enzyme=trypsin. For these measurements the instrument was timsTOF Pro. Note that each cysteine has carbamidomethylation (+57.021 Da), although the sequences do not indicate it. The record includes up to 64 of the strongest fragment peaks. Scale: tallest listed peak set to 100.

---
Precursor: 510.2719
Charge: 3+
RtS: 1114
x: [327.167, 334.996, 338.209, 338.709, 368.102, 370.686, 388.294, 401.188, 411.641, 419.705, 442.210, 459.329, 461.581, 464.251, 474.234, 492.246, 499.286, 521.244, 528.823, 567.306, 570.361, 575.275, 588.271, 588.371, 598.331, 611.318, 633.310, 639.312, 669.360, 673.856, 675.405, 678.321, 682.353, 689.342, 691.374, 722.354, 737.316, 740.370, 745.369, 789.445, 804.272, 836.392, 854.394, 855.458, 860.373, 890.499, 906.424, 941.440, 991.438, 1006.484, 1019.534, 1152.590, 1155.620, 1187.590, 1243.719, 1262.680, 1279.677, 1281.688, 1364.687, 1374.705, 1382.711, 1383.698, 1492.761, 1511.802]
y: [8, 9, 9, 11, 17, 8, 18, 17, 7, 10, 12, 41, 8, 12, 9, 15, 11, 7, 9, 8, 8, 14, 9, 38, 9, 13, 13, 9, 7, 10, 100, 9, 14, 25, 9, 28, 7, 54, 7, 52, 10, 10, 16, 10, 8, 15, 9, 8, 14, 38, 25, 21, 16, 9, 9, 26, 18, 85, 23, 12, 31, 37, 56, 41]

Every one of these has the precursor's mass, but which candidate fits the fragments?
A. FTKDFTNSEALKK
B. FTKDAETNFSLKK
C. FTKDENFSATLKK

Answer A: FTKDFTNSEALKK.

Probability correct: 99%
Peak labels: y3 at 388.294 | y4 at 459.329 | y5 at 588.371 | y6 at 675.405 | y6++ at 338.209 | y7 at 789.445 | y8 at 890.499 | y10 at 1152.590 | y12++ at 691.374 | b4 at 492.246 | b5 at 639.312 | b6 at 740.370 | b6++ at 370.686 | b7 at 854.394 | b8 at 941.440 | b12 at 1382.711 | y5-H2O at 570.361 | y11-H2O at 1262.680 | y12-H2O++ at 682.353 | b4-H2O at 474.234 | b6-H2O at 722.354 | b7-H2O at 836.392 | b12-H2O at 1364.687 | a4 at 464.251 | a5 at 611.318